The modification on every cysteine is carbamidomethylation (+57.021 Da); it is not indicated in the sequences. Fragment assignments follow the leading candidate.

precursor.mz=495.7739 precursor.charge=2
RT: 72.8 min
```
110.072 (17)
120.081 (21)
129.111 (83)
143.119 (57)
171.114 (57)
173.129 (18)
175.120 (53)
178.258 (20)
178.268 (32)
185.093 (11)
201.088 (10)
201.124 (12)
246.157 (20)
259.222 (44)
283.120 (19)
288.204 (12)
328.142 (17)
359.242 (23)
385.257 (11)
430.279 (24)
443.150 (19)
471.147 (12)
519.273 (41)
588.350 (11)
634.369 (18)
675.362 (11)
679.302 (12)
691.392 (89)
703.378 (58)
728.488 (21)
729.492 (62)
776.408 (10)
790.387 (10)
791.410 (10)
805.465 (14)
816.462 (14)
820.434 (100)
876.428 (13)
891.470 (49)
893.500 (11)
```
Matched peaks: 820.43 y8, 691.39 y7, 171.11 b2, 143.12 a2, 175.12 y1, 891.47 y9, 430.28 y4, 359.24 y3, 120.08 immonium F, 246.16 y2, 634.37 y6, 201.09 int(AE)
Best match: VAEGGFAIAR - secure
PTMs: none | Explained intensity: 46% | Bonds covered: 8 of 9 | Protein match: Hypothetical conserved protein (RHE_CH00075, Q2KE35) | Position in protein: 490-499 | Observed mass: 989.533 Da

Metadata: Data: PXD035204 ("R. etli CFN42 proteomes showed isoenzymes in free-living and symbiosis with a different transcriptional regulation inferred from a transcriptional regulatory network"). The material is from Rhizobium etli CFN 42. Experimental condition: strain: CFN42; material: bacteroids from root nodules; setting: symbiosis with Phaseolus vulgaris; time: 18 days post-inoculation. The digestion used trypsin. Peptides were fragmented with HCD and the spectra were recorded on LTQ.